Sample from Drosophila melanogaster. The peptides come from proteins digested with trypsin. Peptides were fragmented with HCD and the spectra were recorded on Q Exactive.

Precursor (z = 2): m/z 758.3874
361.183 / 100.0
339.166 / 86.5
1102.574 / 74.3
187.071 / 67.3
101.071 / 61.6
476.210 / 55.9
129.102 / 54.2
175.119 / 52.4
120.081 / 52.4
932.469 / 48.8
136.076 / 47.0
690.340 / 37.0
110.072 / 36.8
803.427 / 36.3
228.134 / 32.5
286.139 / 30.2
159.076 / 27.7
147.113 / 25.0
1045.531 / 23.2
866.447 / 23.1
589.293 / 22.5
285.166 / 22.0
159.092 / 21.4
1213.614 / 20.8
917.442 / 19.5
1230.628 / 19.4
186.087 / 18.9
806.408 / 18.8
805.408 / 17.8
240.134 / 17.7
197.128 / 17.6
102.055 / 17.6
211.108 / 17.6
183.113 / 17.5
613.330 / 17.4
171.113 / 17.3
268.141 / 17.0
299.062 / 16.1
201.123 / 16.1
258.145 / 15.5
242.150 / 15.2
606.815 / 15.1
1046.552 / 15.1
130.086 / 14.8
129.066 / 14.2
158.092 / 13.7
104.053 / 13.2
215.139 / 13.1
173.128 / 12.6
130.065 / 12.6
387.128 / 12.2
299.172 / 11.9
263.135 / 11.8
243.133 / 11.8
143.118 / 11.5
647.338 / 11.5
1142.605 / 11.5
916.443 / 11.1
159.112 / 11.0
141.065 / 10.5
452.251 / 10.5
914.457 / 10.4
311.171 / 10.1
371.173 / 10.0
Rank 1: DAVQGLELTLN[Deamidated]GER
Estimated confidence: confident, 99%
Theoretical neutral mass: 1514.7577 Da; Explained intensity: 45%; Bonds covered: 10 of 13; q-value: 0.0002
Peak labels: Q immonium 101.071, E immonium 102.055, y(1)-NH3 158.092, a(2) 159.076, y(1) 175.119, b(2) 187.071, a(3) 258.145, b(3) 286.139, int. AVQ 299.172, y(3) 361.183, y(4) 476.210, y(5) 589.293, y(11)-H2O(2+) 606.815, y(6) 690.340, y(7) 803.427, y(8)-H2O 914.457, y(8) 932.469, y(10) 1102.574, y(11)-NH3 1213.614, y(11) 1230.628